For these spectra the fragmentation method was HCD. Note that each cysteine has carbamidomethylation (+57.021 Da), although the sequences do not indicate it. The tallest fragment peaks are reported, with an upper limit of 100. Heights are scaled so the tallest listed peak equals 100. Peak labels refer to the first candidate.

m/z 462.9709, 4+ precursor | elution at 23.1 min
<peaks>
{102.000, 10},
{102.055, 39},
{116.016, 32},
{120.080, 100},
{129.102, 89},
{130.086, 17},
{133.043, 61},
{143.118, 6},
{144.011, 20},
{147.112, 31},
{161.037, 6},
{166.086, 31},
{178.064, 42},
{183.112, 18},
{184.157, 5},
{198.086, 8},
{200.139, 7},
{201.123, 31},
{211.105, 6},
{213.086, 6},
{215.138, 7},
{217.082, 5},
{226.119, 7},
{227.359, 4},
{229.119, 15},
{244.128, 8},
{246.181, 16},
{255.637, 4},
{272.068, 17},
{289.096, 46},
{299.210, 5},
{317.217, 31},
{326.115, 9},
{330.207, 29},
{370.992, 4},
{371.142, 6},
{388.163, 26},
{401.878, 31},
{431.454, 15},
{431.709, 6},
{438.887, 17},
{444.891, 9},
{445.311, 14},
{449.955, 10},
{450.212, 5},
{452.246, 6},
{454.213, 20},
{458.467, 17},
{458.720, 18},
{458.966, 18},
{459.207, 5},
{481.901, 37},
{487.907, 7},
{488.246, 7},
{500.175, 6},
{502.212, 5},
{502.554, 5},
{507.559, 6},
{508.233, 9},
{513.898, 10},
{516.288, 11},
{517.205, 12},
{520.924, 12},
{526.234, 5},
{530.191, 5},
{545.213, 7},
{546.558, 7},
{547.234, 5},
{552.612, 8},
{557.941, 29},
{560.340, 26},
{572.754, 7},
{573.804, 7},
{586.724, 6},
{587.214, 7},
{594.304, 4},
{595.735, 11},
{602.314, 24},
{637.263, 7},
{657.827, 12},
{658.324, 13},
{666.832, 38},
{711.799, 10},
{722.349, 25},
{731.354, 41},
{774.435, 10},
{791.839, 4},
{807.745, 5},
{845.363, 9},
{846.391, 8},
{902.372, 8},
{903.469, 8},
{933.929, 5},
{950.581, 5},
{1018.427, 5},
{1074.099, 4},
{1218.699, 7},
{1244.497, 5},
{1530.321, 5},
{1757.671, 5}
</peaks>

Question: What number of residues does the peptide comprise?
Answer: The peptide has 16 residues.

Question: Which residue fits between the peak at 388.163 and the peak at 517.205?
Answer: The gap equals 129.042 and corresponds to glutamate (E), which has a residue mass of 129.043.

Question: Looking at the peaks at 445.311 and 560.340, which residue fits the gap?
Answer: The step is 115.029; aspartate (D) has residue mass 115.027 and matches it.

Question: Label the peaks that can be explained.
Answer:
m/z 147.112: y1 +K
m/z 246.181: y2 +V
m/z 317.217: y3 +A
m/z 445.311: y4 +K
m/z 560.340: y5 +D
m/z 330.207: y6 2+ +V
m/z 774.435: y7 +D
m/z 903.469: y8 +E
m/z 452.246: y8 2+
m/z 516.288: y9 2+ +K
m/z 573.804: y10 2+ +D
m/z 602.314: y11 2+ +G
m/z 401.878: y11 3+
m/z 666.832: y12 2+ +E
m/z 444.891: y12 3+
m/z 731.354: y13 2+ +E
m/z 487.907: y13 3+
m/z 520.924: y14 3+ +V
m/z 289.096: b2 +CQ
m/z 388.163: b3 +V
m/z 517.205: b4 +E
m/z 595.735: b10 2+
m/z 129.102: y1-H2O
m/z 130.086: y1-NH3
m/z 657.827: y12-H2O 2+
m/z 658.324: y12-NH3 2+
m/z 722.349: y13-H2O 2+
m/z 272.068: b2-NH3
m/z 371.142: b3-NH3
m/z 500.175: b4-NH3
m/z 586.724: b10-H2O 2+
m/z 587.214: b10-NH3 2+
m/z 133.043: a1
m/z 458.467: p-H2O 4+
m/z 458.720: p-NH3 4+
m/z 200.139: int. KA
m/z 201.123: int. VE-CO
m/z 211.105: int. VE-H2O
m/z 229.119: int. VE
m/z 244.128: int. DK
m/z 102.055: E immonium
m/z 458.966: p-NH3 4+ M+1
m/z 488.246: y13 3+ M+1

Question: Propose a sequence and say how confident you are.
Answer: {"CQVEEGDKEDVDKAVK": "99%"}